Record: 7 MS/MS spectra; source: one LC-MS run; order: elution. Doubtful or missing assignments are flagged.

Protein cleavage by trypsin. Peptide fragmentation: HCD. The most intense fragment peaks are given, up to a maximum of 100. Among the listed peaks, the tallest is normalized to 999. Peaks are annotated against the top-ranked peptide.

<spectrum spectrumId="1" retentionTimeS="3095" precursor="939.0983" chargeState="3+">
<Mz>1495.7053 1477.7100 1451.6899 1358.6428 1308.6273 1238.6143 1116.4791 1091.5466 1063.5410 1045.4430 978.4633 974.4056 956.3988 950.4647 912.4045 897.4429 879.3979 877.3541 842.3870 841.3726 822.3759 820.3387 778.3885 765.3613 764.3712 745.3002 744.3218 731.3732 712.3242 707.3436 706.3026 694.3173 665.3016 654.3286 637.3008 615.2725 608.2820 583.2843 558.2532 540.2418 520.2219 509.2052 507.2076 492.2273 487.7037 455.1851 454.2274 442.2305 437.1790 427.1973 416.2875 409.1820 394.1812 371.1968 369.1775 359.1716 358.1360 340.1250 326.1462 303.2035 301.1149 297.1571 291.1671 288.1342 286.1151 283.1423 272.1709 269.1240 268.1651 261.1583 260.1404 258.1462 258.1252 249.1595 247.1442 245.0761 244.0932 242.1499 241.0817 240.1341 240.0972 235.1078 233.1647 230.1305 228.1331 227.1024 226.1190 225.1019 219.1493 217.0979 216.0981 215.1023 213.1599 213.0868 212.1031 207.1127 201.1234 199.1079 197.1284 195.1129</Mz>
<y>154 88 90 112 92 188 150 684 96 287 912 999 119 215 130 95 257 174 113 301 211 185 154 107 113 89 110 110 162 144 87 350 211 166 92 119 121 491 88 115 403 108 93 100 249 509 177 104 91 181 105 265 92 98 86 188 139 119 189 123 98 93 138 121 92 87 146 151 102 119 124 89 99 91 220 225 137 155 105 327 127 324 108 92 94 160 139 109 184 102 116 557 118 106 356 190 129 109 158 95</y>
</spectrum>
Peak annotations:
520.22  y4
820.34  y8
877.35  y9 +G
974.41  y10 +P
487.70  y10^2
1045.44  y11 +A
1116.48  y12 +A
215.10  b2 +DV
371.20  b4 +VG
442.23  b5 +A
707.34  b7 +QH
822.38  b8 +D
879.40  b9 +G
978.46  b10 +V
1091.55  b11 +I
1238.61  b12 +F
245.08  y2-H2O
745.30  y7-H2O
956.40  y10-H2O
1308.63  b13-NH3
654.33  b13-H2O^2
1495.71  b15-H2O
950.46  a10
212.10  int PGG
226.12  int APG
228.13  int VGA
240.13  int AAP
244.09  int GGE
269.12  int PGGG
283.14  int APGG
297.16  int AAPG
301.11  int GGGE
326.15  int PGGGG
359.17  int TWA
394.18  int GAQH
409.18  int HDGV
455.19  int PGGGGE
Hits:
  DVVGAQHDGVIFSSTWAAPGGGGEKEED | firm
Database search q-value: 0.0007

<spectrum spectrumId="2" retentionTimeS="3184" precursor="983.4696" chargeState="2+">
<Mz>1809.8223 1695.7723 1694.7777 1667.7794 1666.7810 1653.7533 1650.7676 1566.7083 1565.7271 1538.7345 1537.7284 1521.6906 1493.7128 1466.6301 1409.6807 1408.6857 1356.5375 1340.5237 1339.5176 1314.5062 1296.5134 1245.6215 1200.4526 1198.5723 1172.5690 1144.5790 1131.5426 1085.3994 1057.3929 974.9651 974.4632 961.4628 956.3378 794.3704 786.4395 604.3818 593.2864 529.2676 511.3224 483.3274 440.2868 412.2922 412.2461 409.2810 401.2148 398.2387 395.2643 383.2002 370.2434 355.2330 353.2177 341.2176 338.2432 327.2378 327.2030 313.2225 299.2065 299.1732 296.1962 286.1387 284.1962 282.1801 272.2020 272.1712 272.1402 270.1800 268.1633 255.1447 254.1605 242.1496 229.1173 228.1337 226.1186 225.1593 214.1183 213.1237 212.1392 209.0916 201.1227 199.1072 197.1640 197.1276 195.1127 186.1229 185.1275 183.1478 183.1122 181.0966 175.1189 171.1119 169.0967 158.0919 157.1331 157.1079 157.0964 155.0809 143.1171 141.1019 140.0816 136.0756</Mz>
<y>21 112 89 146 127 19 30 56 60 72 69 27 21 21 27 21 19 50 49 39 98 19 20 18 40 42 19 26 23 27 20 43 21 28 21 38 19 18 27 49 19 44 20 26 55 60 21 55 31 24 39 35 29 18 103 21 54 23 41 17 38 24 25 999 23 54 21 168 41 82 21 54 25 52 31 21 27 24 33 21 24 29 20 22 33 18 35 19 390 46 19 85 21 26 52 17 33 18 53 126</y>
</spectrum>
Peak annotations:
175.12  y1 +R
272.17  y2 +P
401.21  y3 +E
794.37  y6 +TYE
1356.54  y11
1809.82  y16
157.10  b2 +GV
270.18  b3 +L
327.20  b4 +G
440.29  b5 +L
511.32  b6 +A
1172.57  b12
1565.73  b15 +TYE
1694.78  b16 +E
157.11  y1-H2O
158.09  y1-NH3
254.16  y2-H2O
255.14  y2-NH3
383.20  y3-H2O
1339.52  y11-NH3
299.21  a4
412.29  a5
483.33  a6
1144.58  a12
1537.73  a15
1666.78  a16
974.46  p-H2O^2
974.97  p-NH3^2
143.12  int LG-CO
155.08  int PG
157.13  int LA-CO
171.11  int LG
185.13  int LA
197.13  int VP
242.15  int GLA
268.16  int AVP
284.20  int LGL
341.22  int GLAV
355.23  int LGLA
136.08  Y immonium
1340.52  y11-NH3 iso1
1538.73  a15 iso1
1667.78  a16 iso1
1695.77  b16 iso1
Hits:
  GVLGLAVPGC[+57.0215]PETYEEPR and a sodium ion in place of a proton (+21.982 Da), position not fixed by the fragments | good

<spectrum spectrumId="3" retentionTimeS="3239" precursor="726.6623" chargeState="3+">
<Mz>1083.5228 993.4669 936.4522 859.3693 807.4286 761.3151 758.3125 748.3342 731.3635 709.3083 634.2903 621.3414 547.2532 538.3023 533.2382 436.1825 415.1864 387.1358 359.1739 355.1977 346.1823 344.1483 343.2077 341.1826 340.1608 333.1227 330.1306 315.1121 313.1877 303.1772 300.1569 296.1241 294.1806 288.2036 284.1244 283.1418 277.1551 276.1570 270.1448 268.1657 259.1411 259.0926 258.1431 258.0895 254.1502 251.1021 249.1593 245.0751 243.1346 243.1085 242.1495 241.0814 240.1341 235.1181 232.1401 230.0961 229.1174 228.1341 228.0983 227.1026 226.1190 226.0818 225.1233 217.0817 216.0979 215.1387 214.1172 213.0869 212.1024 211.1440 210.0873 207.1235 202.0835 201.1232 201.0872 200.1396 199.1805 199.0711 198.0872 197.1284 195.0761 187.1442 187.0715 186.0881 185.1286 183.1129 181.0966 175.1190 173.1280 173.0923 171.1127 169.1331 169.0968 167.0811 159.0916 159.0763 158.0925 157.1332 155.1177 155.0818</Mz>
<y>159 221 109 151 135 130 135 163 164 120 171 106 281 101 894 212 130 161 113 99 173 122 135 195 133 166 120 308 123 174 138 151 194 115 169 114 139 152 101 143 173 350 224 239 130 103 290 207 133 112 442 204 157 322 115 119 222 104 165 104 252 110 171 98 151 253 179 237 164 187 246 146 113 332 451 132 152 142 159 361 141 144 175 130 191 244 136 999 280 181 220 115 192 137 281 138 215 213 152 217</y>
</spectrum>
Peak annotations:
276.16  y2 +EK
436.18  y3 +C[+57.0215]
533.24  y4 +P
634.29  y5 +T
748.33  y6 +N
159.08  b2 +AS
333.12  b3 +C[+71.0371]
761.32  b7
258.14  y2-H2O
210.09  y3-NH3^2
859.37  y7-NH3
315.11  b3-H2O
Hits:
  ASC[+71.0371]LADEVAEEIQNTPC[+57.0215]EK | tentative

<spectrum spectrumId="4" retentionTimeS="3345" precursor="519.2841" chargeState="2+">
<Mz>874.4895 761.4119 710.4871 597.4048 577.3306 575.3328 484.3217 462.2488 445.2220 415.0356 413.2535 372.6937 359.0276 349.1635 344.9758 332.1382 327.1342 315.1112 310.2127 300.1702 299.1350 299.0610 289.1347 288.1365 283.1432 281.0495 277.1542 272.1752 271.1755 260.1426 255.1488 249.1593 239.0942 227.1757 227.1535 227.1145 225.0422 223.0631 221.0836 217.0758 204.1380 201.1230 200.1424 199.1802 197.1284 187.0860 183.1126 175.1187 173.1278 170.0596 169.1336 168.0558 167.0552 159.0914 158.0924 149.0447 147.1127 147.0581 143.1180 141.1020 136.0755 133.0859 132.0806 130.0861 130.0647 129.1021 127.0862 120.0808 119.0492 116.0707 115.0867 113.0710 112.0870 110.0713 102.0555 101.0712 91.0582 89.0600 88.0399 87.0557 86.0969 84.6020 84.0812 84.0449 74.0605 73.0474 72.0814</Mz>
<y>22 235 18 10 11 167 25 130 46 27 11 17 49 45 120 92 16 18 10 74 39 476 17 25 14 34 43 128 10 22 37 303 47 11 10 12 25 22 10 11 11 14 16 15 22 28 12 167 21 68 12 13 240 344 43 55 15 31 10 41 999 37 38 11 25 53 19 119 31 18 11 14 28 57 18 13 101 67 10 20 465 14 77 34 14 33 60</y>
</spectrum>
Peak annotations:
175.12  y1 +R
349.16  y2 +C[+71.0371]
462.25  y3 +L
575.33  y4 +I
761.41  y5 +W
874.49  y6 +L
277.15  b2 +YL
158.09  y1-NH3
332.14  y2-NH3
372.69  y5-NH3^2
445.22  b3-H2O
249.16  a2
199.18  int IL-CO
227.18  int IL
260.14  int LC[+71.0371]-CO
272.18  int LW-CO
288.14  int LC[+71.0371]
300.17  int LW
413.25  int LWI
86.10  L/I immonium
112.09  R-NH3 immonium
136.08  Y immonium
159.09  W immonium
Hits:
  YLWILC[+71.0371]R | good
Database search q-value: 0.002

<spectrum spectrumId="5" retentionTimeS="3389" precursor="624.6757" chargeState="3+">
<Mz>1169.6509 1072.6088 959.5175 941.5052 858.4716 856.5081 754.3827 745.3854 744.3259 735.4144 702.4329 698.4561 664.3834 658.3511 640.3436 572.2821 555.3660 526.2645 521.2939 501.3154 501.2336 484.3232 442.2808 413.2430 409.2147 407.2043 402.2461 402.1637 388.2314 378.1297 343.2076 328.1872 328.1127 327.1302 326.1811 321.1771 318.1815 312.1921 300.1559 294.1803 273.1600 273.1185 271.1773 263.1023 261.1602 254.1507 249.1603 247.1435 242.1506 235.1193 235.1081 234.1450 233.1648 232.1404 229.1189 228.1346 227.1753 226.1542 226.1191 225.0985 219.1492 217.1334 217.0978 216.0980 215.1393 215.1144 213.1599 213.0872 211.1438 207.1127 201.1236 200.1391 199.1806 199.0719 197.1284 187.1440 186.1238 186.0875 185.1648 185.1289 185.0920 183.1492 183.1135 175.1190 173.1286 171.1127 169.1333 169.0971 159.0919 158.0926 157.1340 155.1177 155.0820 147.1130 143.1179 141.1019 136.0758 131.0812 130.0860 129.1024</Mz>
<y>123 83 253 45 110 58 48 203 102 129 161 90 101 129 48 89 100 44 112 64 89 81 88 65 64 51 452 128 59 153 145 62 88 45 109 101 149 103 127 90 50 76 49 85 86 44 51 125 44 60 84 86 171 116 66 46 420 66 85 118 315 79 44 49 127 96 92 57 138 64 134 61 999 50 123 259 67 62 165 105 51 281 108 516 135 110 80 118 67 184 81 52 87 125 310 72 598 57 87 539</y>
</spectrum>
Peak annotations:
147.11  y1 +K
234.15  y2 +S
321.18  y3 +S
521.29  y5 +SL
658.35  y6 +H
745.39  y7 +S
858.47  y8 +L
959.52  y9 +T
1072.61  y10 +I
1169.65  y11 +P
227.18  b2 +II
129.10  y1-H2O
130.09  y1-NH3
640.34  y6-H2O
941.51  y9-H2O
199.18  a2
294.18  int PIT-H2O
312.19  int PIT
328.11  int DDP
378.13  int FDD
Hits:
  IIVFDDPITLSHSLSSK | firm
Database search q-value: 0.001

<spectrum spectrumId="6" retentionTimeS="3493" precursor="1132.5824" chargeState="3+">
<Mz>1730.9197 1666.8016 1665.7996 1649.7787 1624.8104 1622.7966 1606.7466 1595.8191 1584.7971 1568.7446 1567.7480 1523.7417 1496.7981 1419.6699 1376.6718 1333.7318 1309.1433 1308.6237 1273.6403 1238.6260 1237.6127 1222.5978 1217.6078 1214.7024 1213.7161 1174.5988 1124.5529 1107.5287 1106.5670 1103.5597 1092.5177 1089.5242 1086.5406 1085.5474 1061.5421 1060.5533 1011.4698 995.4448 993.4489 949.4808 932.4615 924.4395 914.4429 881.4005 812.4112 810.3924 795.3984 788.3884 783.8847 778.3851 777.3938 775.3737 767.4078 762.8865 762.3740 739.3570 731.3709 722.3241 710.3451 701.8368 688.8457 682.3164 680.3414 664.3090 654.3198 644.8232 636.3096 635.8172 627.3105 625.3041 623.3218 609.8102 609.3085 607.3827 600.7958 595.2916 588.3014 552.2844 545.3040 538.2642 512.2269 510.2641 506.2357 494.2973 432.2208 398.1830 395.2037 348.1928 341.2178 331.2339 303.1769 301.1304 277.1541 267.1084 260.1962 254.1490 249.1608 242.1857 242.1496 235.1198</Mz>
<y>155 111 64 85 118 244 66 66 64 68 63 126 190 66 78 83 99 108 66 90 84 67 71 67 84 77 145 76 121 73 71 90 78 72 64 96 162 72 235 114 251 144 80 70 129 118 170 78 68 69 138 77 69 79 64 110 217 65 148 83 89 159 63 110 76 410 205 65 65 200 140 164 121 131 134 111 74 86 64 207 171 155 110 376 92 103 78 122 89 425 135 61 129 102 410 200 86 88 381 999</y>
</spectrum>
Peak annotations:
260.20  y2 +LK
331.23  y3 +A
494.30  y4 +Y
607.38  y5 +I
1333.73  y12
1496.80  y13 +Y
1730.92  y15 +PH
538.26  b5
595.29  b6 +G
682.32  b7 +S
795.40  b8 +L
932.46  b9 +H
1103.56  b10 +K[+43.0058]
552.28  b10^2
1217.61  b11 +N
609.31  b11^2
644.82  b12^2 +A
1419.67  b13 +M
710.35  b13^2
783.88  b14^2 +F
1665.80  b15 +V
242.19  y2-H2O
545.30  y10-NH3^2
254.15  b3-H2O
664.31  b7-H2O
777.39  b8-H2O
914.44  b9-H2O
1085.55  b10-H2O
1086.54  b10-NH3
600.80  b11-NH3^2
635.82  b12-H2O^2
636.31  b12-NH3^2
701.84  b13-NH3^2
775.37  b14-NH3^2
510.26  a5
654.32  a7
767.41  a8
348.19  int IYA
395.20  int HGSL
398.18  int PHY
512.23  int PHYN
739.36  int PHYNLN
609.81  b11^2 iso1
1666.80  b15 iso1
Hits:
  LSAEHGSLHK[+43.0058]NAMFVPHYNLNANSIIYALK | good
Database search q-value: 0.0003

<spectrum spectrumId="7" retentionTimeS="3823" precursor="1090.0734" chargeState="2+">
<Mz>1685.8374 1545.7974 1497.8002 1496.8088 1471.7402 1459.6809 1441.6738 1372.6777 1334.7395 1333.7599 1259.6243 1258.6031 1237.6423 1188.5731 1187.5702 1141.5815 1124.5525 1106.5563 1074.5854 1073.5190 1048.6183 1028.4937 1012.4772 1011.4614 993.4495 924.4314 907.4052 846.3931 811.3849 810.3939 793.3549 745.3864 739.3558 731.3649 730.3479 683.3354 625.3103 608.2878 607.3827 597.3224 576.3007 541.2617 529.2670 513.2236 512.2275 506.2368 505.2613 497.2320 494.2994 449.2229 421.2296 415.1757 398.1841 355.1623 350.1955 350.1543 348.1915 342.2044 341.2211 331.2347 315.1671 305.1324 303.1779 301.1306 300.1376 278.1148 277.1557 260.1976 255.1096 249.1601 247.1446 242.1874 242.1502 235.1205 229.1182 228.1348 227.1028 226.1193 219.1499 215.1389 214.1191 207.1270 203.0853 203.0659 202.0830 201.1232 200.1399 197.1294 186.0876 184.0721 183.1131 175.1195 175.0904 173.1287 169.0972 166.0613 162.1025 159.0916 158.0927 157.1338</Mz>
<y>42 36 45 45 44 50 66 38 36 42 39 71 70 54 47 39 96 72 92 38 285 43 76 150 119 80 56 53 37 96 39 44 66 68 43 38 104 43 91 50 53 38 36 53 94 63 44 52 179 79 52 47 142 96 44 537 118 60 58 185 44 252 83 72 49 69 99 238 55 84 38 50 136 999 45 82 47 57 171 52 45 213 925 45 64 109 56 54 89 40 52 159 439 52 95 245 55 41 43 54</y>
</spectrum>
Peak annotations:
260.20  y2 +LK
331.23  y3 +A
494.30  y4 +Y
607.38  y5 +I
1333.76  y12
1496.81  y13 +Y
203.09  b2 +AM
350.15  b3 +F
449.22  b4 +V
683.34  b6 +PH
846.39  b7 +Y
1073.52  b9 +NL
1187.57  b10 +N
1258.60  b11 +A
1459.68  b13 +NS
730.35  b13^2
1685.84  b15 +II
242.19  y2-H2O
1441.67  b13-H2O
175.09  a2
421.23  a4
315.17  int NSI
348.19  int IYA
398.18  int PHY
415.18  int HYN
512.23  int PHYN
625.31  int PHYNL
739.36  int PHYNLN
1188.57  b10 iso1
1497.80  y13 iso1
Hits:
  AMFVPHYNLNANSIIYALK | tentative
  AMFVPHYNLNANSILYALK | tentative